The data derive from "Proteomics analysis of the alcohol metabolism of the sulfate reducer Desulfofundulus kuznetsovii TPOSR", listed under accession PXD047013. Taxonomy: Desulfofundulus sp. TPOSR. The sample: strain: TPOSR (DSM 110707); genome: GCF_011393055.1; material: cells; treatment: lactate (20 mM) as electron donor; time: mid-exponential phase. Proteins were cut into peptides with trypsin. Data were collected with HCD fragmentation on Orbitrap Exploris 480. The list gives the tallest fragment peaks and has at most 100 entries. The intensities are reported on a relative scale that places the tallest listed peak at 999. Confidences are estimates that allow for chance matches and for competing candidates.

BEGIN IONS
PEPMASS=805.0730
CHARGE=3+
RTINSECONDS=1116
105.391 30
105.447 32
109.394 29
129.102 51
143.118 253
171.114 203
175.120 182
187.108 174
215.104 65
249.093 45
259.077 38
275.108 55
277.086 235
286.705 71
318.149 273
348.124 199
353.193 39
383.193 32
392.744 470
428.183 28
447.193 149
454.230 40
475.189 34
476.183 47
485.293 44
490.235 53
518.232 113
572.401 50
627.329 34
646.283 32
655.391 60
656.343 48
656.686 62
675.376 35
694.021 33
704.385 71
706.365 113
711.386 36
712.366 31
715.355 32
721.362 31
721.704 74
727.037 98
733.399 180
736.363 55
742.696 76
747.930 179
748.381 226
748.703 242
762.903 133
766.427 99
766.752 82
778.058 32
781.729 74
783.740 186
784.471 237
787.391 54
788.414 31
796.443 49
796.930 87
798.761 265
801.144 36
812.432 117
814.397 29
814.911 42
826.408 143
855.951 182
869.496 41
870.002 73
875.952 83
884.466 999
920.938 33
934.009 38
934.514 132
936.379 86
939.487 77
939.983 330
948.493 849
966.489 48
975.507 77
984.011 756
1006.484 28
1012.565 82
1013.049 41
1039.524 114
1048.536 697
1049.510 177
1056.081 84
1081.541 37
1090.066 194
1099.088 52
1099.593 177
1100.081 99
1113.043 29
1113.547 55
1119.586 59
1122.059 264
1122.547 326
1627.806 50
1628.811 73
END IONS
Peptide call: AVM[Oxidation]EAQGSVLTNKYAEGYPGRR (99%)
Modified residues: oxidation on M3 | Formula: C103H165N31O34S | Precursor error: +4.8 ppm | Bond coverage: 12 of 21 | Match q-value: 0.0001 | Observed mass: 2412.197 Da | Residues the ladder does not order: A1-V2, T11-E16, G17-Y18, P19-R21
Fragment ions:
y16 2+: 884.466
y17 2+: 948.493
y18 2+: 984.011
y19 2+: 1048.536
y17-NH3 2+: 939.983
b3: 318.149
y20 2+: 1122.059
a2: 143.118
internal M[Oxidation]E: 277.086
b2: 171.114
internal M[Oxidation]EA: 348.124
precursor-CH4SO 3+: 783.740
y1: 175.120
y15 2+: 855.951
internal SV: 187.108
b4: 447.193
y13 2+: 762.903
y14 2+: 812.432
y19-H2O 2+: 1039.524
b5: 518.232
y12 2+: 706.365
y16-NH3 2+: 875.952
y17-H2O 2+: 939.487
y18-NH3 2+: 975.507
y20-NH3 2+: 1113.547
a5: 490.235
internal M[Oxidation]EAQ: 476.183
internal M[Oxidation]E-CO: 249.093
y4: 485.293
b5-CH4SO: 454.230
y6 2+: 353.193
internal M[Oxidation]E-H2O: 259.077
b6: 646.283
b4-CH4SO: 383.193
y20-H2O 2+: 1113.043